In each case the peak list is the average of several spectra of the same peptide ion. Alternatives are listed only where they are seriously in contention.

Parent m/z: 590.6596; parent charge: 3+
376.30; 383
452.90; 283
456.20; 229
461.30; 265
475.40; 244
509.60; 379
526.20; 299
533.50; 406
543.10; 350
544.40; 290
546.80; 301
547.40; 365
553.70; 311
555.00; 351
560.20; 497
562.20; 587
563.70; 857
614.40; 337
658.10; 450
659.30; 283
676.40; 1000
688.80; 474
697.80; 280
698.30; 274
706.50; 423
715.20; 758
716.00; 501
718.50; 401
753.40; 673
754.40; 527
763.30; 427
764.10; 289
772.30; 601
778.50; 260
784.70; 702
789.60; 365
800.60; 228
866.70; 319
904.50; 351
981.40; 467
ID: GGLLDSPILDINSVTQK [0.99]
PTMs: none | Elemental formula: C77H132N20O27 | Matched intensity: 48% | Protein match: Sporulation-specific protein 15 (spo15, Q10411) | Species: Schizosaccharomyces pombe
Peak assignments: y3 = 376.30; y8++ = 452.90; b5 = 456.20; y4 = 475.40; y9++ = 509.60; b6 = 543.10; y5-H2O = 544.40; y5 = 562.20; y11++ = 614.40; y12++ = 658.10; y6 = 676.40; b14++ = 697.80; y13++ = 715.20; b8 = 753.40; y14++ = 772.30; y7 = 789.60; y8 = 904.50; b10 = 981.40

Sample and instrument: The sample comes from Schizosaccharomyces pombe. Fragmentation by CID. Fragments were measured at unit resolution, so match them within 0.5 m/z.